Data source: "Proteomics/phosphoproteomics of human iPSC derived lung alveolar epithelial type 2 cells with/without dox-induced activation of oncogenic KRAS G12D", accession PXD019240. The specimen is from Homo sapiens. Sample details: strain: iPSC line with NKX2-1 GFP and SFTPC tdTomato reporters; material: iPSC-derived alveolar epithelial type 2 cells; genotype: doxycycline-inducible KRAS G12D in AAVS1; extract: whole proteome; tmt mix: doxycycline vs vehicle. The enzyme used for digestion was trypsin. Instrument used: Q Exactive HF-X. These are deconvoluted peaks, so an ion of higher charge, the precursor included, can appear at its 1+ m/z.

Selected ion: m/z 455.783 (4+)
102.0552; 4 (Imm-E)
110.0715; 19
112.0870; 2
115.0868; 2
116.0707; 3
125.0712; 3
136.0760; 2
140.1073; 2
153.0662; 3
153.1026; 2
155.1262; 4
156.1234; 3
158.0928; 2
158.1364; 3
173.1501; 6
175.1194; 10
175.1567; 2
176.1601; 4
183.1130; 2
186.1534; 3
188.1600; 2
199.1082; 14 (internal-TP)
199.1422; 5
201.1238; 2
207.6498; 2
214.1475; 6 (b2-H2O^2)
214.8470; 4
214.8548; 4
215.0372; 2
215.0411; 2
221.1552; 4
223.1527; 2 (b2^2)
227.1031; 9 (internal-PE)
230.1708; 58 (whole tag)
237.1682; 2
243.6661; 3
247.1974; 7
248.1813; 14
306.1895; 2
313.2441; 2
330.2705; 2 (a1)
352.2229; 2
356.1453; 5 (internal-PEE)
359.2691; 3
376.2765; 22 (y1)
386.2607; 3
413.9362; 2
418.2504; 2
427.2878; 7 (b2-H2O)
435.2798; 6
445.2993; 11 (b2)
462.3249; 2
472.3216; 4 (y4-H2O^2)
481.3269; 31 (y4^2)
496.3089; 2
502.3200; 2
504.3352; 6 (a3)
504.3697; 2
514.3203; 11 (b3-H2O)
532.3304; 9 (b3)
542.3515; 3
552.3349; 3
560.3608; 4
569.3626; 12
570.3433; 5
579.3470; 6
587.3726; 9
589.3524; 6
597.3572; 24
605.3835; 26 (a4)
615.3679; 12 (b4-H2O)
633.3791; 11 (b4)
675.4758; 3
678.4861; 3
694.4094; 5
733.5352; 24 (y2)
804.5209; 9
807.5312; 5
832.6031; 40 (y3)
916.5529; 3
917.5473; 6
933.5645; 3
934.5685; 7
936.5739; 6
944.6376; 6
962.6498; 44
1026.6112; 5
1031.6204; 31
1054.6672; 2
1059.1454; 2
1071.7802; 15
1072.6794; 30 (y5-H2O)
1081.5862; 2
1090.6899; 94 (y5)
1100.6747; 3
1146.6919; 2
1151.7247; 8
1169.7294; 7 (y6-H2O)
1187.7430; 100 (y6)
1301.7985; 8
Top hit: [TMT6plex]-KSSTPEEVK[TMT6plex]K[TMT6plex]
Posterior probability: 0.90
Alternative assignments: K[TMT6plex]SSTPEEVK[TMT6plex]K[TMT6plex] (confidence 0.05)
The site of the modification is ambiguous.
Cleavages seen: 8 of 9; From protein: Cofilin-1 (CFL1, P23528); Location: 22-31; Species: Homo sapiens; Observed mass: 1819.103 Da